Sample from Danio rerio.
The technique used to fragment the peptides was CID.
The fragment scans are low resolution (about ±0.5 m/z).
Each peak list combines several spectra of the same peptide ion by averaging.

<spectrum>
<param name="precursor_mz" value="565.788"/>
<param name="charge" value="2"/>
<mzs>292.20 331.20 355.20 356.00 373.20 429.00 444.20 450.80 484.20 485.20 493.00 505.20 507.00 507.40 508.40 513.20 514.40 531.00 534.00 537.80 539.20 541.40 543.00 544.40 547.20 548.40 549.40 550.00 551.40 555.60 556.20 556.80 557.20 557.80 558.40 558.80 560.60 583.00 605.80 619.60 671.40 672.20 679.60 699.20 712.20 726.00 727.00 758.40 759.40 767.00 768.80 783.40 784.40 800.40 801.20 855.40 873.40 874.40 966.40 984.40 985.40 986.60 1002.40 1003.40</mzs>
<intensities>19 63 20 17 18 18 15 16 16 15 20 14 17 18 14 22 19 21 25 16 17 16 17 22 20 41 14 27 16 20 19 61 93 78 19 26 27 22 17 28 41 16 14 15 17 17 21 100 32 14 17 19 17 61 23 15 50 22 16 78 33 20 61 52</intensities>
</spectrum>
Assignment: KEDSPQDLAK
Confidence: 0.99
Other possibilities: n/a
Explained intensity: 39%; Stretches of unproven order: P5-D7, L8-A9
Marked peaks: 331.20 is y3 | 355.20 is b3-H2O | 373.20 is b3 | 539.20 is b5-H2O | 556.80 is p-H2O++ | 671.40 is y6 | 758.40 is y7 | 759.40 is y7 iso1 | 800.40 is b7 | 855.40 is y8-H2O | 873.40 is y8 | 874.40 is y8 iso1 | 966.40 is b9-H2O | 984.40 is b9 | 985.40 is b9 iso1 | 1002.40 is y9